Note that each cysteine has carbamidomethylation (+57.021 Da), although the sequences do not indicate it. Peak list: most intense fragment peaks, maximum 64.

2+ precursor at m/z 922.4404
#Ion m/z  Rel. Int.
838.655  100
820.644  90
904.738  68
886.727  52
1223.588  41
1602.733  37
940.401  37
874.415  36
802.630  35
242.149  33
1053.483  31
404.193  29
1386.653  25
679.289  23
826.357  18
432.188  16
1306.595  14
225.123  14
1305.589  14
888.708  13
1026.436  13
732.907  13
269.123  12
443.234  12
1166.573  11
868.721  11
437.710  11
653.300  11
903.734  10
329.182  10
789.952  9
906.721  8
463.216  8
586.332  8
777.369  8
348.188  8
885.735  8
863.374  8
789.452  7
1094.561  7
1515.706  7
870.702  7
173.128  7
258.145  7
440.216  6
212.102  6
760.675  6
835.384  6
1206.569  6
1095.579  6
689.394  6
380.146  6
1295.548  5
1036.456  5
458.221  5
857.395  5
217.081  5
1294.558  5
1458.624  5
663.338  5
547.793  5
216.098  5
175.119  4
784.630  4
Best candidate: LQSEYGLLNFSEDNSK, 99%
Modifications: none
Calculated mass: 1842.8636 Da
Precursor error: +1.4 ppm
Cleavages seen: 11 of 15
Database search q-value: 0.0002
Neutral mass: 1842.866 Da
Fragment matches:
225.123 b2-NH3
242.149 b2
329.182 b3
348.188 y3
380.146 internal SEY
440.216 b4-H2O
458.221 b4
463.216 y4
679.289 y6
826.357 y7
940.401 y8
1036.456 y9-NH3
1053.483 y9
1166.573 y10
1206.569 y11-NH3
1223.588 y11
1386.653 y12
1515.706 y13
1602.733 y14

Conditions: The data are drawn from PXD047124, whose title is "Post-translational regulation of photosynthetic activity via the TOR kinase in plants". Organism(s): Nicotiana benthamiana. Sample details: material: leaf; treatment: AZD-8055 (TOR inhibitor); dose: 10 µM. Proteolytic enzyme: trypsin. Instrument: Q Exactive, HCD.